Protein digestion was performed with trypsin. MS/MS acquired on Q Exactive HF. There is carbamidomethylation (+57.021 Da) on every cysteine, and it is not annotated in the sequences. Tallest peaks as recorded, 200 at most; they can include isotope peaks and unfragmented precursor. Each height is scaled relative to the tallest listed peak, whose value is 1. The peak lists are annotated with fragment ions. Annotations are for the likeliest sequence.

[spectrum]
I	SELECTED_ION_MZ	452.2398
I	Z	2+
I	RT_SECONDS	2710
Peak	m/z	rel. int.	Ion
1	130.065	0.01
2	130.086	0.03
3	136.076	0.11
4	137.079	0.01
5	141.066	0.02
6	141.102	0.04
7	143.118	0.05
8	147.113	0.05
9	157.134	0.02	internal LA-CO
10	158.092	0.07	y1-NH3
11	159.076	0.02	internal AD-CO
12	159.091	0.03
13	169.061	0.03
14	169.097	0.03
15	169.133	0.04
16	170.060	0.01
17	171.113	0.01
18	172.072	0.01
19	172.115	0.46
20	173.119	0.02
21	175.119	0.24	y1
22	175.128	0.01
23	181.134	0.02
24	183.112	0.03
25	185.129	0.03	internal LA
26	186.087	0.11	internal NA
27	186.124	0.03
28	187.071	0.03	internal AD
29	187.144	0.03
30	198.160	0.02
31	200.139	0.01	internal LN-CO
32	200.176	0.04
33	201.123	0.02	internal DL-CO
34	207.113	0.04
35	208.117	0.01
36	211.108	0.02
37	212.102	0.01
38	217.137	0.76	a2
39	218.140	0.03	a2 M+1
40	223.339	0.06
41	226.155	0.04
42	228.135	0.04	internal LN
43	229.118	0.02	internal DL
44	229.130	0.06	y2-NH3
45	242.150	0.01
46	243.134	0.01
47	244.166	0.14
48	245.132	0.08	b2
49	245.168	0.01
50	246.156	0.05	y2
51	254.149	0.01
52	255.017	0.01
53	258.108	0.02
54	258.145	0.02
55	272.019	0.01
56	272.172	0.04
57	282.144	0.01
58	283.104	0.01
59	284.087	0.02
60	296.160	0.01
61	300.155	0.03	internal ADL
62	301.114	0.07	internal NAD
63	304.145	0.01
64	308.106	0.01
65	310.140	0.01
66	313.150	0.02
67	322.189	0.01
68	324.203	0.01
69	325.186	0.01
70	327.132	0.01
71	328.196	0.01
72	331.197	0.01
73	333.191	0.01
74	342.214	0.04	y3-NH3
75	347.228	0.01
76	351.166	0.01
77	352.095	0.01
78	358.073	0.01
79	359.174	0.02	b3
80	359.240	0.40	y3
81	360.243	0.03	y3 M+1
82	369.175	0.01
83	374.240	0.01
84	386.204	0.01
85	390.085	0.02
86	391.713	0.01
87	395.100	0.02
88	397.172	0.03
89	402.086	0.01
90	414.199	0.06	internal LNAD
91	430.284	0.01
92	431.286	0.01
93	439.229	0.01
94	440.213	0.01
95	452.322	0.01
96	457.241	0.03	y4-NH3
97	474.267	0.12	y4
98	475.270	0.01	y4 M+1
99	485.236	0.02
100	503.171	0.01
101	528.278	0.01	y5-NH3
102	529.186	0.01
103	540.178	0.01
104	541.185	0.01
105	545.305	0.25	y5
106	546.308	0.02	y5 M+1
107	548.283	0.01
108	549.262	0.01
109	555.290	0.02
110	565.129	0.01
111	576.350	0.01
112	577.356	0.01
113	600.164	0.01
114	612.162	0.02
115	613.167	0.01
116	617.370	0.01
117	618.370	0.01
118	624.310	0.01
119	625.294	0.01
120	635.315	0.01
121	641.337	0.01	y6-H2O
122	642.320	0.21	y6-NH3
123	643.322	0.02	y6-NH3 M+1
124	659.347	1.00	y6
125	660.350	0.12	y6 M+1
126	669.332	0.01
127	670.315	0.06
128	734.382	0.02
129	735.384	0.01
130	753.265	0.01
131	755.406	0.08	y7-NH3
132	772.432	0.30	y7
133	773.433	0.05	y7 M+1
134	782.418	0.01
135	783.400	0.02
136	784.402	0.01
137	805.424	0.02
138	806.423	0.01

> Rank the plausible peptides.
1) MLNADLAR (0.99)

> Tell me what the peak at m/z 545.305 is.
The peak at m/z 545.305 is y5: the last 5 residues (ADLAR), charge 1+.